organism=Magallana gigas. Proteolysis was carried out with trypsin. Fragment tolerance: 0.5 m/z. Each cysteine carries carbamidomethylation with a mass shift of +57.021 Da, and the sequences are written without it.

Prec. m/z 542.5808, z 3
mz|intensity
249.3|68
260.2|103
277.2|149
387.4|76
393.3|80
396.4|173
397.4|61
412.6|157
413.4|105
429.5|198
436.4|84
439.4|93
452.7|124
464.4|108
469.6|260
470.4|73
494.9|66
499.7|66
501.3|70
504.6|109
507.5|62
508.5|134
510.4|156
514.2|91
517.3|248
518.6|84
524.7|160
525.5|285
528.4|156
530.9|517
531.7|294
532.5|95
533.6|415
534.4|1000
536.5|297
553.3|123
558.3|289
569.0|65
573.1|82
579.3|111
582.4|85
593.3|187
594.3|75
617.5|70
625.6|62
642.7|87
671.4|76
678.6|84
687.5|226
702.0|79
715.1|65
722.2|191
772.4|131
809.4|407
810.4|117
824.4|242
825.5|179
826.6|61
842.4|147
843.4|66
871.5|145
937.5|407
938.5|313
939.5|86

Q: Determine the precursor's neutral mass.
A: From (m/z − 1.00728) × 3 we get 1624.721 Da.

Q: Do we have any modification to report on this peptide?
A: None to report.

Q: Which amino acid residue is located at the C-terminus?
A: Arginine, i.e. R.

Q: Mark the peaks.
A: y3 (393.3), b7++ (396.4), b8++ (452.7), y4 (464.4), b9++ (517.3), y9++ (518.6), y5 (593.3), y5 M+1 (594.3), b11++ (617.5), y12++ (687.5), y6 (722.2)

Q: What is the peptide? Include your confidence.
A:
1. DHSLHSNLEEAMSR (99%)

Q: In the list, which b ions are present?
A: b7, b8, b9 and b11.